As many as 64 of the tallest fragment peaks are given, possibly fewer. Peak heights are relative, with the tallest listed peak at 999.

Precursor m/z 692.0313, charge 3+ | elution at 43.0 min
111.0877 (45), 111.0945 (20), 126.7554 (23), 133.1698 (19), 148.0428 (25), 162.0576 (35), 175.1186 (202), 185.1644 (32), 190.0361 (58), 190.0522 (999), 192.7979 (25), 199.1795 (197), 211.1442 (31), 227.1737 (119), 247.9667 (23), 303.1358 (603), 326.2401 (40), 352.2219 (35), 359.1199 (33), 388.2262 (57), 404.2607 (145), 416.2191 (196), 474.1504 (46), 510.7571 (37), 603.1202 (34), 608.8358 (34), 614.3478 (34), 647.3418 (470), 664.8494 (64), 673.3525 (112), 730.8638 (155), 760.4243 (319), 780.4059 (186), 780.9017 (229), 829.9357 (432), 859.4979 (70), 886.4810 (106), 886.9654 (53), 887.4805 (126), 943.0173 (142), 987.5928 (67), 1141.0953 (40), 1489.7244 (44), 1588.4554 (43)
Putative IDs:
  (ac)-M(ox)LIVVDENDKVIGADTKR - very high
Molecular formula: C88H152N24O31S; Calculated monoisotopic mass: 2073.0776 Da; Share of listed intensity explained: 88%; Backbone bonds with an ion: 13 of 17; Source protein: Isopentenyl-diphosphate delta-isomerase 2 (IDI2, Q9BXS1); Location: 20-37; Protein's organism: Homo sapiens; Precursor neutral mass: 2073.072 Da
Fragment matches: 175.1186 = y1; 404.2607 = y3; 647.3418 = y6; 760.4243 = y7; 859.4979 = y8; 987.5928 = y9; 608.8358 = y11^2; 673.3525 = y12^2; 730.8638 = y13^2; 780.4059 = y14^2; 829.9357 = y15^2; 886.4810 = y16^2; 943.0173 = y17^2; 190.0522 = b1; 303.1358 = b2; 416.2191 = b3; 614.3478 = b5; 664.8494 = y12-17^2; 352.2219 = b3-64; 162.0576 = a1; 388.2262 = a3; 199.1795 = int LI-28; 227.1737 = int LI; 326.2401 = int LIV; 359.1199 = int DEN; 780.9017 = y14^2+i

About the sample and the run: The material is from Homo sapiens. The data were collected using HCD fragmentation.